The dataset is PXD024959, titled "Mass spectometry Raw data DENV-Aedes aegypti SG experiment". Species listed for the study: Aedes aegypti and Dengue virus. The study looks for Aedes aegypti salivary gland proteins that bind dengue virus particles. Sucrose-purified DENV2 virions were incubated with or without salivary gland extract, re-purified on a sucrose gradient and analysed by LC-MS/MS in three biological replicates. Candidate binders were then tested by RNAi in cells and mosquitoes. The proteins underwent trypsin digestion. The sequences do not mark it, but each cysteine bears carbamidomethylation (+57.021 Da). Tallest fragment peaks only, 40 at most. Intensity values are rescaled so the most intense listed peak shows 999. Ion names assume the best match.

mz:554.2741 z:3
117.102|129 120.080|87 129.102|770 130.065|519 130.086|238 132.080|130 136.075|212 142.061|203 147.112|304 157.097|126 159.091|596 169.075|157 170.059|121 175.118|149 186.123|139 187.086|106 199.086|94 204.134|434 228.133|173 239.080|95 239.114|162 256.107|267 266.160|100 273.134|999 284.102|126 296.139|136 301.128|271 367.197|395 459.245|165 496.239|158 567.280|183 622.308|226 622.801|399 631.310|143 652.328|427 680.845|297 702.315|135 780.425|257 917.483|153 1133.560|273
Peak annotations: [(129.102, "y1-H2O"), (130.086, "y1-NH3"), (136.075, "imm. Y"), (147.112, "y1"), (157.097, "int. GV"), (159.091, "imm. W"), (186.123, "y2-H2O"), (204.134, "y2"), (228.133, "int. VQ"), (266.160, "int. HK"), (273.134, "a2"), (284.102, "b2-NH3"), (301.128, "b2"), (367.197, "y3"), (459.245, "y8^2"), (496.239, "y4"), (567.280, "y10^2"), (622.308, "y11-H2O^2"), (622.801, "y11-NH3^2"), (631.310, "y11^2"), (652.328, "y6"), (680.845, "y12^2"), (780.425, "y7"), (917.483, "y8"), (1133.560, "y10")]
Best match: NWVQSEHKGVEYGK - 0.98
Molecular formula: C74H109N21O23
Calculated mass: 1659.8005 Da
Error: -0.0 ppm
Bond coverage: 10 of 13
Precursor neutral mass: 1659.800 Da